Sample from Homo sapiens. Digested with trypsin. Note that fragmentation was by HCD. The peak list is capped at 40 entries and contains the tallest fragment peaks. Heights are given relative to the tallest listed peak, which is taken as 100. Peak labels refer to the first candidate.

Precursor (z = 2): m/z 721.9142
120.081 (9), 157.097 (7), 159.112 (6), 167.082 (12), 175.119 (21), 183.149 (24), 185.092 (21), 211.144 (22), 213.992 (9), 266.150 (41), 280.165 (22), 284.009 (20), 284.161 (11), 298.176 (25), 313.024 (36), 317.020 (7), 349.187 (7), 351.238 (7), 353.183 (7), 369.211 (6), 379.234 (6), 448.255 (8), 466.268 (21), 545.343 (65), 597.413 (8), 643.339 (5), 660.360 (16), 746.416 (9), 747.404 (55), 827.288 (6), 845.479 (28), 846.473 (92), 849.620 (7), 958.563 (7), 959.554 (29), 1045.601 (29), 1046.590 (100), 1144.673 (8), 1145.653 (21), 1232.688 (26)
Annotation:
| m/z | ion |
|---|---|
| 175.119 | y1+ |
| 545.343 | y5+ |
| 660.360 | y6+ |
| 747.404 | y7+ |
| 846.473 | y8+ |
| 959.554 | y9+ |
| 1046.590 | y10+ |
| 1145.653 | y11+ |
| 1232.688 | y12+ |
| 211.144 | b2+ |
| 298.176 | b3+ |
| 643.339 | y6-NH3+ |
| 280.165 | b3-H2O+ |
| 379.234 | b4-H2O+ |
| 466.268 | b5-H2O+ |
| 183.149 | a2+ |
| 157.097 | PS-CO internal |
| 167.082 | PS-H2O internal |
| 185.092 | PS internal |
| 266.150 | PSV-H2O internal |
| 284.161 | PSV internal |
Best candidate: LPSVSIVSN(+0.98)GSLIR
Reliability: confident
Elemental formula: C63H111N17O21; Matched intensity: 74%; Cleavages seen: 9 of 13; Protein: S-adenosylmethionine-dependent nucleotide dehydratase RSAD2 (RSAD2, Q8WXG1); Organism: Homo sapiens; Precursor neutral mass: 1441.814 Da